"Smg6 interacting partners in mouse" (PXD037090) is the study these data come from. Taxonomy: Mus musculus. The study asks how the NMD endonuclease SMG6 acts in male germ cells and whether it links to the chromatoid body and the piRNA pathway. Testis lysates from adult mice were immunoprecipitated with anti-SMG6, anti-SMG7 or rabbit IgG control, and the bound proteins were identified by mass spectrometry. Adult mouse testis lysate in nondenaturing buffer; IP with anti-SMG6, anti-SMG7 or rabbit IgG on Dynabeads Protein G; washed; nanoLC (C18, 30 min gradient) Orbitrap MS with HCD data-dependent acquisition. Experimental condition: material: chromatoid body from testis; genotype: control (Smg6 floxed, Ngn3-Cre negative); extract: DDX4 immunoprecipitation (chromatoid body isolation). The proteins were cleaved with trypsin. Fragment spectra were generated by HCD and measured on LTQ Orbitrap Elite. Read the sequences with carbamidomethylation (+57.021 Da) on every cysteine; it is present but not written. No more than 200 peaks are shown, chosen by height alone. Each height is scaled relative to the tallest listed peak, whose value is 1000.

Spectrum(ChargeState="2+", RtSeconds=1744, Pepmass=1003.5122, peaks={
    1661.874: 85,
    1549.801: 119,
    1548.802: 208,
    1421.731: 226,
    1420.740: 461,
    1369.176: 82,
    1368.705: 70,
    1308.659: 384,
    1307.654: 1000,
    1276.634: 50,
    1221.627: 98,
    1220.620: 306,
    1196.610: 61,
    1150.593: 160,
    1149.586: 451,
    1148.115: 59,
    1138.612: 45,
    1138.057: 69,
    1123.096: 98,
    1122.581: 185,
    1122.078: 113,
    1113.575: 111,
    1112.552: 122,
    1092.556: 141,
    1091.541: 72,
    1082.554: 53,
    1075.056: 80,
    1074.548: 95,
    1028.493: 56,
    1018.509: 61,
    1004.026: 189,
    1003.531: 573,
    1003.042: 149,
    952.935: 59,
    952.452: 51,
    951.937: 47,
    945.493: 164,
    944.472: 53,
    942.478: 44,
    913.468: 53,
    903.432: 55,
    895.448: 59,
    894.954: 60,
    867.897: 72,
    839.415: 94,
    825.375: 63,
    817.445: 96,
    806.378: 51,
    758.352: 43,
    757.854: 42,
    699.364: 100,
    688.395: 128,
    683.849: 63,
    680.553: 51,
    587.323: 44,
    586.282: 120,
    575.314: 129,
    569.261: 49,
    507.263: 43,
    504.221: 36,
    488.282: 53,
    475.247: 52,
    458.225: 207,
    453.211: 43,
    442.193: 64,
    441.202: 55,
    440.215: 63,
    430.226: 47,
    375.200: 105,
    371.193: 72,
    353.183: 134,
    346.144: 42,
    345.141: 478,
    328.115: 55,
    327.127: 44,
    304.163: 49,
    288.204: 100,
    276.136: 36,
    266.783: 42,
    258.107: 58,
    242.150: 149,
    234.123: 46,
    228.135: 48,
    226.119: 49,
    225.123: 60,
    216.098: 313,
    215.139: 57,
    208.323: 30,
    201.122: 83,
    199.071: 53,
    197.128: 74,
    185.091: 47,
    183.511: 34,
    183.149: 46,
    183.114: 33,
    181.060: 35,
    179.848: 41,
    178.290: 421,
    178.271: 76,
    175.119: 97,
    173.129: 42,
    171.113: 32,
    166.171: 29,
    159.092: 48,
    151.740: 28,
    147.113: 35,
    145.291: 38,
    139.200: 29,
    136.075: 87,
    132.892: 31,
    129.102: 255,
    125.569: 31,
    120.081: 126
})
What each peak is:
1307.654: y12
345.141: b3
1420.740: y13
1149.586: y10
1308.659: y12 M+1
216.098: b2
1220.620: y11
1421.731: y13 M+1
1548.802: y14
458.225: b4
945.493: y8
1150.593: y10 M+1
242.150: int(LQ)
1092.556: y9
353.183: int(QEL-H2O)
575.314: y5
688.395: y6
120.081: Imm-F
586.282: b5
1549.801: y14 M+1
375.200: y3
699.364: b6
1221.627: y11 M+1
175.119: y1
817.445: y7
1074.548: y9-H2O
839.415: b8-H2O
1661.874: y15
201.122: int(IS)
371.193: int(QEL)
440.215: b4-H2O
258.107: int(QE)
328.115: b3-NH3
441.202: b4-NH3
199.071: b2-NH3
488.282: y4
569.261: b5-NH3
304.163: y2
430.226: a4
327.127: b3-H2O
346.144: b3 M+1
173.129: int(IS-CO)
276.136: int(FQ)
183.114: int(IS-H2O)
Best match: SQELQISAGFQELSLAER
Reliability: 0.99
Chemical formula: C86H140N24O31; Intensity explained: 57%; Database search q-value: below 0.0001; Order not fixed by the main ion series: S1-Q2